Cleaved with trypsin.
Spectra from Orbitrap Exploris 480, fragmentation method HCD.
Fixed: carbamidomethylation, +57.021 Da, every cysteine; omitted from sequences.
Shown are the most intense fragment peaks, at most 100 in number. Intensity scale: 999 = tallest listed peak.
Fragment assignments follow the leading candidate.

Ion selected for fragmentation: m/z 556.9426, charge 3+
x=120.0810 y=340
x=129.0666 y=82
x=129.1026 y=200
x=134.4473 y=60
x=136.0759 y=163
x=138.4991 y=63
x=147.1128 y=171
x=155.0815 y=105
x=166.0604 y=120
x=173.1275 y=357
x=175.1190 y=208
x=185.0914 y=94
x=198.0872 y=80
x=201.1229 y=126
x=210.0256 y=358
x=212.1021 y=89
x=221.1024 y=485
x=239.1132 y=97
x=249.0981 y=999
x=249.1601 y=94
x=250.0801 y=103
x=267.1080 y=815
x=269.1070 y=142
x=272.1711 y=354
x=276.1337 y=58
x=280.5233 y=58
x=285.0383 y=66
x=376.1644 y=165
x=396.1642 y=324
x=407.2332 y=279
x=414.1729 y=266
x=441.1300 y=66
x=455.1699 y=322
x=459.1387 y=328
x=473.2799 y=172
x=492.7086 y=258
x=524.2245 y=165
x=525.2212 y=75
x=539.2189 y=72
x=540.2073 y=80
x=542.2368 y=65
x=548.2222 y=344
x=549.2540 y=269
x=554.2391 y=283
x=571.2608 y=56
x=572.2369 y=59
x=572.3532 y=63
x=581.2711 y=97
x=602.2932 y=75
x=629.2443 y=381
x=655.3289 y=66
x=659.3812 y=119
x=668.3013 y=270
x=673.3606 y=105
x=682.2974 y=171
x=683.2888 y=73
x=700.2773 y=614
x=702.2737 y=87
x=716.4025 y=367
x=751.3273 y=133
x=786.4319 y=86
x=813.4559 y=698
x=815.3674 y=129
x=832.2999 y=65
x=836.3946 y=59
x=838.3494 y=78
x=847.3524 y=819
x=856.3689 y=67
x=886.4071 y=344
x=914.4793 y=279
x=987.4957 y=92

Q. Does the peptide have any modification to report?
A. Nope.

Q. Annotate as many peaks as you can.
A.
mz,ion
813.4559,y8+
716.4025,y7+
455.1699,b4+
554.2391,b5+
407.2332,y8++
175.1190,y1+
473.2799,y4+
682.2974,b6+
376.1644,b7-H2O++
269.1070,b2+
751.3273,b7-H2O+
659.3812,y6+
838.3494,b8-H2O+
856.3689,b8+
572.3532,y5+

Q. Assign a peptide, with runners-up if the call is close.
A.
#1 HMADVQSSPGSVAQVR (99%)